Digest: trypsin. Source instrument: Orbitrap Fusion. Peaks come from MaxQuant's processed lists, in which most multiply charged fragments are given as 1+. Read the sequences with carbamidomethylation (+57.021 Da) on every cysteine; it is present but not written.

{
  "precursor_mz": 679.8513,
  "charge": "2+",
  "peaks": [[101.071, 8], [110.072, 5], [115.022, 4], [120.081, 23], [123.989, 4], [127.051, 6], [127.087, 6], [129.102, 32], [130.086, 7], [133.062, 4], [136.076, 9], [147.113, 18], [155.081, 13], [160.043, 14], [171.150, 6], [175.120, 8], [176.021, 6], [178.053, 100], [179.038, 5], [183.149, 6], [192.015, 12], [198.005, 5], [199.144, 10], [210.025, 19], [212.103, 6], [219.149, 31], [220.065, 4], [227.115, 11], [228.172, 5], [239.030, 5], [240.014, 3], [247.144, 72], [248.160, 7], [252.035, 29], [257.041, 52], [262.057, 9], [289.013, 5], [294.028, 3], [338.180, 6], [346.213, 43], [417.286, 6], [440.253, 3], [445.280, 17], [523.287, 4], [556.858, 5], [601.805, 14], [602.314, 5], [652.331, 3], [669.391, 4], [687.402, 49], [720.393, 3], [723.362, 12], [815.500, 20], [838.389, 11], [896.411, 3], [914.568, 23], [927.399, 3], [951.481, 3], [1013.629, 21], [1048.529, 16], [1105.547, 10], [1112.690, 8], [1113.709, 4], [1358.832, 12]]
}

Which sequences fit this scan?
VGPGPLDAEGYGVK (very strong, 99%)

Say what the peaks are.
y1 = 147.113; y5 = 523.287; y6 = 652.331; y7 = 723.362; y8 = 838.389; y9 = 951.481; y10 = 1048.529; y11 = 1105.547; y12²⁺ = 601.805; y1-NH3 = 130.086; y2-H2O = 228.172; a2 = 129.102; immonium Y = 136.076

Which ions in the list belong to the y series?
y1, y5, y6, y7, y8, y9, y10, y11 and y12.

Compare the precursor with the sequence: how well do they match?
Theoretical m/z 679.8512; mass error +0.2 ppm.

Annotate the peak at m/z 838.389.
m/z: 838.389 | Ion: y8 | Description: the last 8 residues (DAEGYGVK), charge 1+